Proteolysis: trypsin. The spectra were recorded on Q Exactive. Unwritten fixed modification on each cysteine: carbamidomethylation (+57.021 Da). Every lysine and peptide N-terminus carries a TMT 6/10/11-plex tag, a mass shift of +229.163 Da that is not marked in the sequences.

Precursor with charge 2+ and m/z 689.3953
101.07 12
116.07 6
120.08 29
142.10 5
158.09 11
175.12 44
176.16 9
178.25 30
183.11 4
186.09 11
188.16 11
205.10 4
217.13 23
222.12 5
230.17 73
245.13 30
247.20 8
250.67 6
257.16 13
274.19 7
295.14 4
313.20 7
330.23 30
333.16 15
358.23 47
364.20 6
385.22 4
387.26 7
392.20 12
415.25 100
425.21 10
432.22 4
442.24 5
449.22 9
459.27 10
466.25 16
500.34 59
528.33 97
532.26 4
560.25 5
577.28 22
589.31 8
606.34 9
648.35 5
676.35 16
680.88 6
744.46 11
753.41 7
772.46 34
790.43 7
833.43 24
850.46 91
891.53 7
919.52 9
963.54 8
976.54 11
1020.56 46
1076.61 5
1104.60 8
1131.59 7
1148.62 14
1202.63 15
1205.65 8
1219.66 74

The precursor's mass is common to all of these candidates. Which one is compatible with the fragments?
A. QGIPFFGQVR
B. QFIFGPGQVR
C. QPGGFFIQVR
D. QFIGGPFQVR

Candidate A: QGIPFFGQVR. Matched ions (b and y): 15 for A, 8 for B, 6 for C and 6 for D.

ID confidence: 0.99
Annotation: b(2) at 415.25, b(3) at 528.33, y(7) at 850.46, tag ion at 230.17, a(3) at 500.34, b(1) at 358.23, y(9) at 1020.56, y(1) at 175.12, b(5) at 772.46, a(1) at 330.23, int PF at 245.13, imm(F) at 120.08, y(7)-NH3 at 833.43, int PF-CO at 217.13, int PFFGQ at 577.28, int PFFGQV at 676.35, int FGQ at 333.16, y(2)-NH3 at 257.16, int PFF at 392.20, imm(Q) at 101.07, y(1)-NH3 at 158.09, a(5) at 744.46, b(7) at 976.54, int GQ at 186.09, y(4) at 459.27, y(5) at 606.34, b(6) at 919.52, int PFFG at 449.22, b(8) at 1104.60, y(5)-NH3 at 589.31, y(8) at 963.54, a(2) at 387.26, a(6) at 891.53, y(6) at 753.41, y(2) at 274.19, prec-NH3++ at 680.88, y(4)-NH3 at 442.24, a(8) at 1076.61, int FGQV at 432.22, int FG at 205.10, int FF at 295.14, y(3)-NH3 at 385.22